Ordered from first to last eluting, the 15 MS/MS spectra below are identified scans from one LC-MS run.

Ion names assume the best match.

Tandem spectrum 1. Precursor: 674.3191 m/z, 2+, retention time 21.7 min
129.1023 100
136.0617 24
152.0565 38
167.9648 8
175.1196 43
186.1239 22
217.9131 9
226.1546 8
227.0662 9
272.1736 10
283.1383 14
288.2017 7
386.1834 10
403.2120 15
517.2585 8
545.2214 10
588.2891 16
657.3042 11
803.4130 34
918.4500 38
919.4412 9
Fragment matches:
- 175.1196: y1
- 186.1239: GK internal
- 227.0662: b2-H2O
- 283.1383: ANP internal
- 386.1834: y3-NH3
- 403.2120: y3
- 517.2585: y4
- 545.2214: b5
- 588.2891: y5
- 657.3042: y6-H2O
- 803.4130: y7
- 918.4500: y8
Leading candidate: (ac)-SDGKDKSANPMR (prob. 99%)
PTMs: acetylation on the N-terminus; Elemental formula: C53H90N18O21S; Intensity explained: 52%; Cleavages seen: 6 of 11

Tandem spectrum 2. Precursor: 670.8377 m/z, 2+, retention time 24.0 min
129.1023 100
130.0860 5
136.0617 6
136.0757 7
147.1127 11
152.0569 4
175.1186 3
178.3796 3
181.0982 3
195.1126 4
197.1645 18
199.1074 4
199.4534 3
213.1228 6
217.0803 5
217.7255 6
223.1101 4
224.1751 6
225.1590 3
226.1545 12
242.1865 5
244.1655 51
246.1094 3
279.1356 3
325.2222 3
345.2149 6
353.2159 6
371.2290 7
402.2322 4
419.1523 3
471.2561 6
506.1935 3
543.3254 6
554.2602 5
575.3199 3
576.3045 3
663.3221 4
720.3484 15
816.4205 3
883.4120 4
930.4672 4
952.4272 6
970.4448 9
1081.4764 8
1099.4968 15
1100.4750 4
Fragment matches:
- 129.1023: y1-H2O
- 130.0860: y1-NH3
- 136.0757: immonium Y
- 147.1127: y1
- 181.0982: TP-H2O internal
- 199.1074: TP internal
- 217.0803: ES internal
- 224.1751: b2-H2O
- 225.1590: b2-NH3
- 226.1545: y2-H2O
- 242.1865: b2
- 244.1655: y2
- 246.1094: SGT internal
- 345.2149: y3
- 353.2159: b3-H2O
- 371.2290: b3
- 402.2322: y4
- 471.2561: y5-H2O
- 576.3045: y6
- 663.3221: y7
- 720.3484: y8
- 883.4120: y9
- 952.4272: y10-H2O
- 970.4448: y10
- 1081.4764: y11-H2O
- 1099.4968: y11
Leading candidate: KIESYGSSSGTPK (prob. 99%)
PTMs: none; Elemental formula: C57H93N15O22; Intensity explained: 77%; Cleavages seen: 10 of 12

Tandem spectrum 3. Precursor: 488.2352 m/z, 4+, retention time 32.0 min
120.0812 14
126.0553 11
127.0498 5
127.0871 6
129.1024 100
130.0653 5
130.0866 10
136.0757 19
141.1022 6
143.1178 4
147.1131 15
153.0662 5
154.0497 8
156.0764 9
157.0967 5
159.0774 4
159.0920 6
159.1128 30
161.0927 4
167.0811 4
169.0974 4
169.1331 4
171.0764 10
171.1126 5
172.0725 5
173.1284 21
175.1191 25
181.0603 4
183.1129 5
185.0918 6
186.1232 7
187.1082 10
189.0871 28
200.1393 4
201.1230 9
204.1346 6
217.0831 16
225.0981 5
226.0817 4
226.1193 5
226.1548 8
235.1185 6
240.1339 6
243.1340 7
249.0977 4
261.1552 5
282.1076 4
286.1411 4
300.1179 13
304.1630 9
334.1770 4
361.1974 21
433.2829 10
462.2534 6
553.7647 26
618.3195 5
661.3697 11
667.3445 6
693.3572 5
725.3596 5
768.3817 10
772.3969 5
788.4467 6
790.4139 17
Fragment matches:
- 120.0812: immonium F
- 175.1191: y1
- 189.0871: a2
- 217.0831: b2
- 286.1411: TPS internal
- 300.1179: b3-H2O
- 304.1630: y2
- 553.7647: y9++
- 667.3445: y11++
- 768.3817: y13++
Leading candidate: SETPSDVKPSFEGREER (prob. 90%)
PTMs: none; Elemental formula: C81H128N24O32; Intensity explained: 23%; Cleavages seen: 6 of 16

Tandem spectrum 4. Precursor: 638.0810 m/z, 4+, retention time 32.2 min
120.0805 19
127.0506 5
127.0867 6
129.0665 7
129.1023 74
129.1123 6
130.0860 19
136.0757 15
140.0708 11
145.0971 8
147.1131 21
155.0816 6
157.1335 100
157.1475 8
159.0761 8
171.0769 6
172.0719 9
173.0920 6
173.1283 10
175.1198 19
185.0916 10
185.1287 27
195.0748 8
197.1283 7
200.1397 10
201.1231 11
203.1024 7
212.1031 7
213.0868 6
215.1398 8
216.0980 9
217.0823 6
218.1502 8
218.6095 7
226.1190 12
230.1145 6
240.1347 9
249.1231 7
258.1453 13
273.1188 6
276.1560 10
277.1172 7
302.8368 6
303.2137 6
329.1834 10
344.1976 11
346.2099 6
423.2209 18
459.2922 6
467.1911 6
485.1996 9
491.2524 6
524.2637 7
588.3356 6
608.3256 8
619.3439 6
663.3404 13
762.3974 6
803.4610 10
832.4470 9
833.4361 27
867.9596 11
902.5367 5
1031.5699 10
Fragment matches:
- 129.1023: y1-H2O
- 130.0860: y1-NH3
- 147.1131: y1
- 157.1335: a2
- 185.1287: b2
- 200.1397: y2-H2O
- 201.1231: y2-NH3
- 218.1502: y2
- 273.1188: TGN internal
- 329.1834: y3-NH3
- 346.2099: y3
- 459.2922: y4
- 588.3356: y5
- 803.4610: y7
- 832.4470: y15++
- 867.9596: y16++
- 902.5367: y8
- 1031.5699: y9
Leading candidate: AIETGNTQATTSTNKEVSKEIQAK (prob. 90%)
PTMs: none; Elemental formula: C105H181N31O42; Intensity explained: 45%; Cleavages seen: 11 of 23; From protein: Pescadillo homolog (NOP7, A0AAN4PJU2); Residues: 277-300

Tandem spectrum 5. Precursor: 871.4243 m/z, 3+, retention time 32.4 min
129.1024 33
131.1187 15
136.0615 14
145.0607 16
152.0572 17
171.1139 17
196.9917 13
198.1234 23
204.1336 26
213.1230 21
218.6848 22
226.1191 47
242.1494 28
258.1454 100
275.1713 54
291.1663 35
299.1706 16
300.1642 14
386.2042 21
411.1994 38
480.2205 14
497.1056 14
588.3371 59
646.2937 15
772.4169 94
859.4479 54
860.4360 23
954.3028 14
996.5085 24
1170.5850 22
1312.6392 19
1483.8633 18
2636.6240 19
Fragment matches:
- 129.1024: y1-H2O
- 145.0607: b2
- 171.1139: GL internal
- 198.1234: QP-CO internal
- 204.1336: y2
- 226.1191: QP internal
- 242.1494: LQ internal
- 258.1454: b3
- 291.1663: y3
- 299.1706: GLQ internal
- 386.2042: b4
- 411.1994: QPQG internal
- 588.3371: y6
- 772.4169: y8
- 859.4479: y9
- 996.5085: y10
- 1170.5850: y12
- 1312.6392: y14
Leading candidate: SGLQPQGQSTSTQAASSHSPSPSLSGK (prob. 90%)
PTMs: none; Elemental formula: C106H174N34O43; Intensity explained: 70%; Cleavages seen: 11 of 26

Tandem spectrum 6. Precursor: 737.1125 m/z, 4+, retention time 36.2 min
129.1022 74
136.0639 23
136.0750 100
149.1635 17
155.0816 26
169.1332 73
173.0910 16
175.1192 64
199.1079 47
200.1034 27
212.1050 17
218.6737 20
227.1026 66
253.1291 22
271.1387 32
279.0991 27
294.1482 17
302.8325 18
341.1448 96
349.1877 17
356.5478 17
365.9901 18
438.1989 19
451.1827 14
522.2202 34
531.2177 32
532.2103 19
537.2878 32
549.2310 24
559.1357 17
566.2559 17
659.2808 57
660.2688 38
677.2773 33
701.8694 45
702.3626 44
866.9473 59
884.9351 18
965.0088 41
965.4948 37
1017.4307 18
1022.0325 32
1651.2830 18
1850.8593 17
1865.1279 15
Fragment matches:
- 136.0750: immonium Y
- 175.1192: y1
- 199.1079: TP internal
- 200.1034: b2
- 212.1050: NP internal
- 227.1026: PE internal
- 253.1291: b3-H2O
- 271.1387: b3
- 279.0991: YD internal
- 341.1448: DQP internal
- 438.1989: PENP internal
- 531.2177: b5-H2O
- 532.2103: b5-NH3
- 537.2878: y4
- 549.2310: b5
- 659.2808: b6-H2O
- 660.2688: b6-NH3
- 701.8694: y11++
- 866.9473: y14++
- 965.0088: y16++
- 1017.4307: b9
- 1022.0325: y17++
Leading candidate: QAAYDQPENPVTQTPQEQRVQPHQR (prob. 90%)
PTMs: none; Elemental formula: C124H193N41O43; Intensity explained: 60%; Cleavages seen: 9 of 24

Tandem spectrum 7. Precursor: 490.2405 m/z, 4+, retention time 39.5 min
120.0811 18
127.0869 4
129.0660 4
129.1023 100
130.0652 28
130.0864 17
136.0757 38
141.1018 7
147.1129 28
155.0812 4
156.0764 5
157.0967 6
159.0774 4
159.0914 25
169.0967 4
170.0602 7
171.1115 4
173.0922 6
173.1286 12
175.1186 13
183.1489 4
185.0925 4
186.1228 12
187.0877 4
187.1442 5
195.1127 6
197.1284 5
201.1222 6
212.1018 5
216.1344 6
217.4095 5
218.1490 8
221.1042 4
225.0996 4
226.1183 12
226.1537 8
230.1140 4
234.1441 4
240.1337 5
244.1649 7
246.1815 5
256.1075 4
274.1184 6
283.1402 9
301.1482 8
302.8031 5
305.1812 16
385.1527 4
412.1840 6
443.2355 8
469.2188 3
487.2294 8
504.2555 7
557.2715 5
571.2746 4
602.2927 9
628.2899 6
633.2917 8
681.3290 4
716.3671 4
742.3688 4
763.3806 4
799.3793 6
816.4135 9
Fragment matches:
- 129.1023: y1-H2O
- 130.0864: y1-NH3
- 147.1129: y1
- 159.0914: immonium W
- 169.0967: b2-NH3
- 186.1228: b2
- 201.1222: y2-NH3
- 218.1490: y2
- 283.1402: b3-H2O
- 301.1482: b3
- 305.1812: y3
- 412.1840: EGPQ internal
- 469.2188: b4-H2O
- 487.2294: b4
- 571.2746: y10-H2O++
- 602.2927: y5-NH3
- 628.2899: PSKEEG internal
- 716.3671: y6
- 799.3793: b7
Leading candidate: GKDWQPSKEEGPQWSAK (prob. 99%)
PTMs: none; Elemental formula: C87H128N24O28; Intensity explained: 46%; Cleavages seen: 8 of 16

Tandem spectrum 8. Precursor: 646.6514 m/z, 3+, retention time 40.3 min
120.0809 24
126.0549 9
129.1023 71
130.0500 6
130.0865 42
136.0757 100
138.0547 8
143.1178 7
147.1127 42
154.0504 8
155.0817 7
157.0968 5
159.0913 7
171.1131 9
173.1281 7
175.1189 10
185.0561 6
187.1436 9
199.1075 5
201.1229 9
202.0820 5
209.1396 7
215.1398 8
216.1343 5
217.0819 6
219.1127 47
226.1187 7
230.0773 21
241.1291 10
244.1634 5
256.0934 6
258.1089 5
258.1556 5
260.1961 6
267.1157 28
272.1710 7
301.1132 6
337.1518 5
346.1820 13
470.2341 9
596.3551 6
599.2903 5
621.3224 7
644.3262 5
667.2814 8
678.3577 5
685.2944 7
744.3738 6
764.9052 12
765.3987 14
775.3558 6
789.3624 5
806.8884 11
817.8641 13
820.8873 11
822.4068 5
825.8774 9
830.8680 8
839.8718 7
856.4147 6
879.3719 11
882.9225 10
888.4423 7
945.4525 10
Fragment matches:
- 129.1023: y1-H2O
- 130.0865: y1-NH3
- 136.0757: immonium Y
- 147.1127: y1
- 260.1961: y2
- 267.1157: a2
- 470.2341: DTRP internal
- 667.2814: b5
- 764.9052: y13++
- 789.3624: b13++
- 822.4068: y14++
- 830.8680: b14-H2O++
- 839.8718: b14++
- 879.3719: b7
Leading candidate: YMDTRPDEQDRGITIK (prob. 90%)
PTMs: none; Elemental formula: C81H132N24O29S; Intensity explained: 44%; Cleavages seen: 7 of 15

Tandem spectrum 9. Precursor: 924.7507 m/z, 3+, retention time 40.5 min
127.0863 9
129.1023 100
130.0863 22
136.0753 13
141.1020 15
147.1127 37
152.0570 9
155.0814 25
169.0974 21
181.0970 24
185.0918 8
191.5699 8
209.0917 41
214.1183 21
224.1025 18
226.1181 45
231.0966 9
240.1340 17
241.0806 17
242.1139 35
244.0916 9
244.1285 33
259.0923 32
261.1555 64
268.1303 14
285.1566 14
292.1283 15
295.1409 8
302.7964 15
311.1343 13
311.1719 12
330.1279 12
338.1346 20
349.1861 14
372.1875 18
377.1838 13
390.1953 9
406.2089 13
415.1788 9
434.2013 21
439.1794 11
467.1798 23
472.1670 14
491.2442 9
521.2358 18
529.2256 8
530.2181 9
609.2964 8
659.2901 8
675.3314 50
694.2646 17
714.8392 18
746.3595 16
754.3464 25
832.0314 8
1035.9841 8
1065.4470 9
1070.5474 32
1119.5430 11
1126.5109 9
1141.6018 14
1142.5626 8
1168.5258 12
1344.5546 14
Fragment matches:
- 129.1023: y1-H2O
- 130.0863: y1-NH3
- 136.0753: immonium Y
- 147.1127: y1
- 181.0970: a2
- 209.0917: b2
- 224.1025: PGS-H2O internal
- 226.1181: APG internal
- 242.1139: PGS internal
- 244.1285: y2-NH3
- 261.1555: y2
- 338.1346: SSY internal
- 349.1861: a4
- 372.1875: y3-H2O
- 377.1838: b4
- 390.1953: y3
- 406.2089: a5
- 415.1788: PSTE internal
- 434.2013: b5
- 491.2442: y4
- 521.2358: b6
- 529.2256: PSTEN internal
- 675.3314: y6
- 714.8392: y12++
- 746.3595: y7
- 1126.5109: y19++
- 1344.5546: b13
Leading candidate: (pyro)-QPAPGSSSYDKQDYRAEYAPSTENK (prob. 90%)
PTMs: cyclisation to pyroglutamate on the N-terminus; Elemental formula: C119H174N32O45; Intensity explained: 57%; Cleavages seen: 11 of 24

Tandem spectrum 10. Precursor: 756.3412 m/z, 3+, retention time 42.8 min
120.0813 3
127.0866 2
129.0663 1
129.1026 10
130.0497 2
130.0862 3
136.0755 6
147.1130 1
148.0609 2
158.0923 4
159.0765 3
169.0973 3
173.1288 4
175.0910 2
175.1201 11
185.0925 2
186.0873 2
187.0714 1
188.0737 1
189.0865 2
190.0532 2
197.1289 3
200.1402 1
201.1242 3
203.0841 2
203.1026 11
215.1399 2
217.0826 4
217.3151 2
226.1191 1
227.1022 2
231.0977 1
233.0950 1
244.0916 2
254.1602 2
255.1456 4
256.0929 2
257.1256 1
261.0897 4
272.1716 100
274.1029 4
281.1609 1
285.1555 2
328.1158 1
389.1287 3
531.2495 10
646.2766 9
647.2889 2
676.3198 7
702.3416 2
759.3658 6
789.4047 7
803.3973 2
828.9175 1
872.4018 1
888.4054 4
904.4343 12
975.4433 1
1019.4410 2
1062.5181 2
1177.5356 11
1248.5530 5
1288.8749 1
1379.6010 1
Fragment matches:
- 158.0923: y1-NH3
- 159.0765: TG internal
- 175.0910: AM-CO internal
- 175.1201: y1
- 185.0925: b2-H2O
- 187.0714: DA internal
- 189.0865: SE-CO internal
- 203.0841: AM internal
- 203.1026: b2
- 217.0826: SE internal
- 233.0950: ME-CO internal
- 244.0916: GDA internal
- 254.1602: y2-H2O
- 255.1456: y2-NH3
- 256.0929: DTG-H2O internal
- 257.1256: y5-H2O++
- 261.0897: ME internal
- 272.1716: y2
- 274.1029: DTG internal
- 389.1287: DTGD internal
- 531.2495: y5
- 646.2766: y6
- 676.3198: b6
- 759.3658: y7
- 789.4047: b7
- 888.4054: y8
- 904.4343: b8
- 1019.4410: y9
- 1062.5181: b10
- 1177.5356: b11
- 1248.5530: b12
- 1379.6010: b13
Leading candidate: TTTRSEIDTGDAMEIDGSDPR (prob. 99%)
PTMs: none; Elemental formula: C89H147N27O40S; Intensity explained: 77%; Cleavages seen: 13 of 20

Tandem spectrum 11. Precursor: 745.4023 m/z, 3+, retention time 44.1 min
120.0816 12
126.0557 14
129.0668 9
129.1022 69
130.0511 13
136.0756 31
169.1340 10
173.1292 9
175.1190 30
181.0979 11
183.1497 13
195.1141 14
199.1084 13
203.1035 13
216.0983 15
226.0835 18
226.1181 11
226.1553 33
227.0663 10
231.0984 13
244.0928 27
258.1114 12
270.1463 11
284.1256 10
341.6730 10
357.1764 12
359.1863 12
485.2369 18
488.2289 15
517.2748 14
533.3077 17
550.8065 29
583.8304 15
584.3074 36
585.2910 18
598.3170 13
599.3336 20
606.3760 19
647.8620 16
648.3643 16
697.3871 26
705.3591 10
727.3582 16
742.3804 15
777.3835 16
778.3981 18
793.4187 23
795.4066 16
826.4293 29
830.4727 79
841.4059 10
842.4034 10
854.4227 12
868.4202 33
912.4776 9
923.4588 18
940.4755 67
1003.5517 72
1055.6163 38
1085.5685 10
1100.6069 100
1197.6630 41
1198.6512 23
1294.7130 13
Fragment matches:
- 169.1340: a2
- 175.1190: y1
- 270.1463: PTA internal
- 357.1764: IEN internal
- 485.2369: QIEN internal
- 550.8065: y10++
- 584.3074: b6
- 598.3170: PTASQI internal
- 599.3336: y11++
- 647.8620: y12++
- 648.3643: y12++ isotope
- 697.3871: b7
- 793.4187: y7
- 826.4293: b8
- 912.4776: a9
- 923.4588: b9-NH3
- 940.4755: b9
- 1003.5517: y9
- 1100.6069: y10
- 1197.6630: y11
- 1294.7130: y12
Leading candidate: VPTASQIENPPPPLSSTKTNR (prob. 90%)
PTMs: none; Elemental formula: C96H160N28O33; Intensity explained: 44%; Cleavages seen: 9 of 20

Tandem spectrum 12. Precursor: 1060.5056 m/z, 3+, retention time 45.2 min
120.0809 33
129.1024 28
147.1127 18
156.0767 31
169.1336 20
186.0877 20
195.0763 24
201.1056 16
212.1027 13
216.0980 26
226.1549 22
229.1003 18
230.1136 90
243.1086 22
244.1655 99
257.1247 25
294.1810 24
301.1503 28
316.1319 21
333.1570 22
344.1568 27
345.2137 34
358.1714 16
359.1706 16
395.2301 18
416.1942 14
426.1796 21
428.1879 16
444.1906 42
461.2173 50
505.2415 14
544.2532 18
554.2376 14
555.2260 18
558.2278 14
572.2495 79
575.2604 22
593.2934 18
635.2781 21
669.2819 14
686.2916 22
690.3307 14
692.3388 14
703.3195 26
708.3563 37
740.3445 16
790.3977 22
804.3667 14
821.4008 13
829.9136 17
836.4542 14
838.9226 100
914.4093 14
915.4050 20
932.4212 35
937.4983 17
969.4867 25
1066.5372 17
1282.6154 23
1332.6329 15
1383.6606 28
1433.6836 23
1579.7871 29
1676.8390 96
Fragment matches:
- 120.0809: immonium F
- 129.1024: y1-H2O
- 147.1127: y1
- 186.0877: GQ internal
- 201.1056: PM-CO internal
- 212.1027: b2-H2O
- 216.0980: SQ internal
- 226.1549: y2-H2O
- 229.1003: PM internal
- 230.1136: b2
- 243.1086: QN internal
- 244.1655: y2
- 257.1247: QQ internal
- 294.1810: PPV internal
- 301.1503: b3
- 316.1319: PMS internal
- 333.1570: FGQ internal
- 344.1568: SQQ internal
- 345.2137: y3
- 358.1714: b4
- 395.2301: PPVT internal
- 428.1879: GQNQ internal
- 444.1906: QPMS internal
- 505.2415: b5
- 544.2532: b6-H2O
- 572.2495: PMSQQ internal
- 692.3388: y12++
- 708.3563: y6
- 790.3977: y14++
- 804.3667: b8
- 829.9136: y15-H2O++
- 836.4542: y7
- 838.9226: y15++
- 914.4093: b9-H2O
- 932.4212: b9
- 937.4983: y8
- 1066.5372: y9
- 1282.6154: y11
- 1383.6606: y12
- 1579.7871: y14
- 1676.8390: y15
Leading candidate: TQAGFGQNQPMSQQPPVTSEETKSFETPK (prob. 99%)
PTMs: none; Elemental formula: C136H211N37O49S; Intensity explained: 73%; Cleavages seen: 17 of 28

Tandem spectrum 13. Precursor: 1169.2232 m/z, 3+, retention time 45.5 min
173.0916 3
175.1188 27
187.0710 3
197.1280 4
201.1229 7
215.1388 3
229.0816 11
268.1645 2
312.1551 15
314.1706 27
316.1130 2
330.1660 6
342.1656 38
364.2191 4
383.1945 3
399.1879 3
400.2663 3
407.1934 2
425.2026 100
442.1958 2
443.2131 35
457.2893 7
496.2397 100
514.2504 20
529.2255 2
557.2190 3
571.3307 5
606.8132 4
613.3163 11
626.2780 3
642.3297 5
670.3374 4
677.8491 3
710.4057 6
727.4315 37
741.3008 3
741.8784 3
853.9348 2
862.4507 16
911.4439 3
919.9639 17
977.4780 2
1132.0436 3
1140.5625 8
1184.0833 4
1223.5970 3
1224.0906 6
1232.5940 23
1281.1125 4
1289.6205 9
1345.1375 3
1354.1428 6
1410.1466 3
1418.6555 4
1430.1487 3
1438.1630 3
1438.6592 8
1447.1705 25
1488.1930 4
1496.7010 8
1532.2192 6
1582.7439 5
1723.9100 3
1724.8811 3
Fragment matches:
- 173.0916: TA internal
- 175.1188: y1
- 187.0710: GE internal
- 197.1280: IT-H2O internal
- 215.1388: IT internal
- 229.0816: b2
- 312.1551: DIT-H2O internal
- 314.1706: a3
- 316.1130: GEE internal
- 330.1660: DIT internal
- 342.1656: b3
- 364.2191: y6++
- 383.1945: PSPT internal
- 400.2663: y3
- 425.2026: b4-H2O
- 442.1958: PTQD internal
- 443.2131: b4
- 457.2893: y4
- 496.2397: b5-H2O
- 514.2504: b5
- 557.2190: PTQDD internal
- 606.8132: y12++
- 613.3163: b6
- 626.2780: PSPTQD internal
- 642.3297: y13++
- 670.3374: b7
- 677.8491: y14++
- 710.4057: y6-NH3
- 727.4315: y6
- 741.8784: y15++
- 853.9348: y17-NH3++
- 862.4507: y17++
- 911.4439: y18-NH3++
- 919.9639: y18++
- 977.4780: y19++
- 1132.0436: y22-NH3++
- 1140.5625: y22++
- 1223.5970: y24-H2O++
- 1224.0906: y24-NH3++
- 1232.5940: y24++
- 1281.1125: y25-NH3++
- 1289.6205: y25++
- 1345.1375: y26-H2O++
- 1354.1428: y26++
- 1410.1466: y27-NH3++
- 1418.6555: y27++
- 1438.1630: y28-H2O++
- 1438.6592: y28-NH3++
- 1447.1705: y28++
- 1488.1930: y29-NH3++
- 1496.7010: y29++
- 1532.2192: y30++
- 1582.7439: y31++
Leading candidate: (ac)-ADITAVGEENPSPTQDDLQQAAGNGAADNRGPKR (prob. 99%)
PTMs: acetylation on the N-terminus; Elemental formula: C142H229N47O57; Intensity explained: 95%; Cleavages seen: 21 of 33

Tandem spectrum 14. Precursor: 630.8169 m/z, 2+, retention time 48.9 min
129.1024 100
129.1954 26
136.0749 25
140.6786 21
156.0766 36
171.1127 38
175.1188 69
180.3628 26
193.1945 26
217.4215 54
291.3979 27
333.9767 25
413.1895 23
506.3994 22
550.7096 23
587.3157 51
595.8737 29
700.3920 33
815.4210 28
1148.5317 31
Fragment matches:
- 171.1127: b2
- 175.1188: y1
- 587.3157: y5
- 700.3920: y6
- 815.4210: y7
Leading candidate: IGSGMDLPSIDR (prob. 90%)
PTMs: none; Elemental formula: C52H89N15O19S; Intensity explained: 31%; Cleavages seen: 5 of 11

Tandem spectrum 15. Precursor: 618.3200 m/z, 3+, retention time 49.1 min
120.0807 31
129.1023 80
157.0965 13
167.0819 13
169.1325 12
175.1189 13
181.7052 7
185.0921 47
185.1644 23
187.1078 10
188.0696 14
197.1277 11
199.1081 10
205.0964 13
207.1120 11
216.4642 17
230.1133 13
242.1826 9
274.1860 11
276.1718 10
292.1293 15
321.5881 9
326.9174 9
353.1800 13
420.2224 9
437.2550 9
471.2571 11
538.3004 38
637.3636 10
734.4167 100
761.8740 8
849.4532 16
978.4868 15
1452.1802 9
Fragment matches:
- 120.0807: immonium F
- 157.0965: PS-CO internal
- 167.0819: PS-H2O internal
- 169.1325: PV-CO internal
- 175.1189: y1
- 185.0921: PS internal
- 187.1078: SV internal
- 197.1277: PV internal
- 199.1081: TP internal
- 230.1133: b3
- 274.1860: y2
- 276.1718: FK internal
- 420.2224: y3-NH3
- 437.2550: y3
- 538.3004: y4
- 637.3636: y5
- 734.4167: y6
- 849.4532: y7
- 978.4868: y8
Leading candidate: GATPSVSFKEDPVTYVR (prob. 99%)
PTMs: none; Elemental formula: C83H129N21O27; Intensity explained: 61%; Cleavages seen: 9 of 16

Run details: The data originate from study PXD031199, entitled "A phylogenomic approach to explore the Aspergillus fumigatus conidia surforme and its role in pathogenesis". Protease used: trypsin. The mass spectrometer was Q Exactive HF.